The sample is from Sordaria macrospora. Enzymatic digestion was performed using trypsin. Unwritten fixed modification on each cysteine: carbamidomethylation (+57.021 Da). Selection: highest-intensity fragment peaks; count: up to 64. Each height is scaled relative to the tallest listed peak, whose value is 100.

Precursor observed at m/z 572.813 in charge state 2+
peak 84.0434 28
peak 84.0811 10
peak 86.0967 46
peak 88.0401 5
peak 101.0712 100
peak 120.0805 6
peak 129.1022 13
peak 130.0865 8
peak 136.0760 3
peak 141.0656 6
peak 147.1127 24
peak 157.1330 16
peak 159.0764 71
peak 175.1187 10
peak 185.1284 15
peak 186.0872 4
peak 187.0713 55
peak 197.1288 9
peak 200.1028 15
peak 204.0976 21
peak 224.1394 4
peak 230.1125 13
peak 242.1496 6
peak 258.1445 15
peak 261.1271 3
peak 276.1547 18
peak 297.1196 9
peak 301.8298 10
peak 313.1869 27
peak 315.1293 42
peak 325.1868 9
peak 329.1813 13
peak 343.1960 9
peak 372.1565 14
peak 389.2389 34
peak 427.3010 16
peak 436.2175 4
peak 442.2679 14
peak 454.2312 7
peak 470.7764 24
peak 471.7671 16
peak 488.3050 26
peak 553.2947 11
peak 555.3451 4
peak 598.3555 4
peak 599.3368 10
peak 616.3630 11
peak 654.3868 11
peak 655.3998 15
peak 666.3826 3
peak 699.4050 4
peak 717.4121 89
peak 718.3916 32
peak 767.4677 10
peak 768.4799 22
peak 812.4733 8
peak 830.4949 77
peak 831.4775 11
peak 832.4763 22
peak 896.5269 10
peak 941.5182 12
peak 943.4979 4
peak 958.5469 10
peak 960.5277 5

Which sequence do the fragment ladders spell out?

Precursor m/z = 572.813, charge = 2+, neutral mass = 1143.611 Da.

y ions read from the C-terminal end; the starting point is water plus a proton (19.018):
y1 147.1127: +128.0949 = K
y2 276.1547: +129.0420 = E
y3 389.2389: +113.0842 = L/I
y4 488.3050: +99.0661 = V
y5 616.3630: +128.0580 = Q
y6 717.4121: +101.0491 = T
y7 830.4949: +113.0828 = L/I
y8 958.5469: +128.0520 = Q
MH+ minus the last y ion: 186.07 = a mass that would fit W, or A + D, or E + G

Starting from a proton (1.007), the b series reads from the N-terminus:
b ion 187.0713: +186.0640 = a mass that would fit W, or A + D, or E + G
b ion 315.1293: +128.0580 = Q

These singly charged ions give only part of the sequence: [186.0640]QLTQVLEK. Read L as L or I.

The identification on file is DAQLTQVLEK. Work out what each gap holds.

- DA: calculated 186.064, observed 186.0640
Calculated mass 1143.614 Da; observed 1143.611 Da.

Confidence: very strong, 99%
Annotation: 147.11 is y1, 276.15 is y2, 389.24 is y3, 488.31 is y4, 616.36 is y5, 717.41 is y6, 830.49 is y7, 958.55 is y8, 187.07 is b2, 315.13 is b3, 129.10 is y1-H2O, 130.09 is y1-NH3, 258.14 is y2-H2O, 598.36 is y5-H2O, 599.34 is y5-NH3, 699.41 is y6-H2O, 941.52 is y8-NH3, 470.78 is y8-H2O^2, 297.12 is b3-H2O, 88.04 is a1, 159.08 is a2, 200.10 is internal AQ, 230.11 is internal TQ, 242.15 is internal QL, 313.19 is internal AQL, 325.19 is internal QLT-H2O, 329.18 is internal TQV, 343.20 is internal QLT, 442.27 is internal LTQV, 84.04 is Imm-E-H2O, 84.08 is Imm-K-NH3, 86.10 is Imm-L/I, 101.07 is Imm-Q